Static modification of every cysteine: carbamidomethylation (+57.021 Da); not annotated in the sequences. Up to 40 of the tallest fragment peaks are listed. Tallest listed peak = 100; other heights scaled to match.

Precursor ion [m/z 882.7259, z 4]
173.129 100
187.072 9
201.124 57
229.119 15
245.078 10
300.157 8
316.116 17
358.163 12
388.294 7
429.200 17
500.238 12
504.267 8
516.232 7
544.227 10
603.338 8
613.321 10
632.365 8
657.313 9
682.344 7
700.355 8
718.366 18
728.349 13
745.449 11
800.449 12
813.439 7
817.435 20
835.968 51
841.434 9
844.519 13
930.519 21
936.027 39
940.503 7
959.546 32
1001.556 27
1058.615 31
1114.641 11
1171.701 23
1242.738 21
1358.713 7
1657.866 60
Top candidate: VGVGQVGM(+15.99)ACAISILGKSLADELALVDVLEDKLK
Probability: 90%
Modified residues: oxidation on M8
Molecular formula: C154H267N39O50S2
Calculated mass: 3526.8990 Da
Mass error: -7.0 ppm
Peak annotations: internal LAD 300.157; internal ADE 316.116; internal DEL 358.163; y3 388.294; internal LADE 429.200; y5 632.365; y6 745.449; y14²⁺ 800.449; y15²⁺ 835.968; y7 844.519; y17²⁺ 936.027; y8 959.546; y9 1058.615; y10 1171.701; y11 1242.738

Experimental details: Species of origin: Homo sapiens. Fragmentation: HCD.